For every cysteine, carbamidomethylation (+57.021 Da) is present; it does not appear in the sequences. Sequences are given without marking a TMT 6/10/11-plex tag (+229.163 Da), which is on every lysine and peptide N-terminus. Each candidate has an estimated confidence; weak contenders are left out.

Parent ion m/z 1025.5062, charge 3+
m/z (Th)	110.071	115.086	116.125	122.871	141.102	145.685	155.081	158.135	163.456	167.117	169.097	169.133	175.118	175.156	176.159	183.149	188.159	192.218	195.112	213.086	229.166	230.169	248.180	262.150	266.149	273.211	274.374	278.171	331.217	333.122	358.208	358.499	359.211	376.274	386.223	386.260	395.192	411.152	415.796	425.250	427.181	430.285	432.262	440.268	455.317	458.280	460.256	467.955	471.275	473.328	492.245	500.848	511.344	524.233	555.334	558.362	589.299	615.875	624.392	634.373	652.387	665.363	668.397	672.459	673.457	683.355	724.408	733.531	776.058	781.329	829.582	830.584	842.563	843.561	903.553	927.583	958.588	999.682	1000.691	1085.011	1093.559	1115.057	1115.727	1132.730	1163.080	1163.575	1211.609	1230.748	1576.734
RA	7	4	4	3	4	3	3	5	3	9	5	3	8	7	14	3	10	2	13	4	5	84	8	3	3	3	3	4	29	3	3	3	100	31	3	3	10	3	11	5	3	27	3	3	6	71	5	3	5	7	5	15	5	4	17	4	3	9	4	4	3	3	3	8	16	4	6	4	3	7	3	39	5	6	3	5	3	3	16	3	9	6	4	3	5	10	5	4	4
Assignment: EVPPPPAEES(ph)EEEDDDGLPKK
Probability: 99%
Lower-ranked matches: none found
Mass error: -0.7 ppm; Matched intensity: 68%; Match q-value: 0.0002; Protein's organism: Homo sapiens; Measured neutral mass: 3073.497 Da; Order taken from the database: P5-D14, G17-L18
Ions assigned: [(359.211, "b1"), (230.169, "tag ion"), (458.280, "b2"), (830.584, "y3"), (376.274, "y1"), (331.217, "a1"), (430.285, "a2"), (555.334, "b3"), (1000.691, "y5"), (500.848, "y5++"), (195.112, "int(PP)"), (415.796, "y3++"), (1163.575, "y17-H3PO4++ M+1"), (395.192, "int(PPAE)"), (615.875, "y7++"), (167.117, "int(PP-CO)"), (455.317, "int(PK)"), (169.097, "int(PA)"), (1163.080, "y17-H3PO4++"), (1211.609, "y18-H3PO4++"), (492.245, "int(PPPAE)"), (460.256, "int(PPPPA)"), (634.373, "b4-H2O"), (524.233, "int(PPAEE)"), (558.362, "y6++"), (1230.748, "y7"), (141.102, "int(PA-CO)"), (624.392, "a4"), (733.531, "y2"), (440.268, "b2-H2O"), (589.299, "int(PPPPAE)"), (652.387, "b4"), (427.181, "int(PAEE)"), (266.149, "int(PPA)")]

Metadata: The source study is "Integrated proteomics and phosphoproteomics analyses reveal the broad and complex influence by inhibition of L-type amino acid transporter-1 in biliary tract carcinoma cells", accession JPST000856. The sample analysed here came from Homo sapiens. Conditions of this sample: strain: KKU-100; material: biliary tract cancer cells; extract: IMAC phosphopeptide enrichment. Protease used: trypsin. The measurements were made on Q Exactive.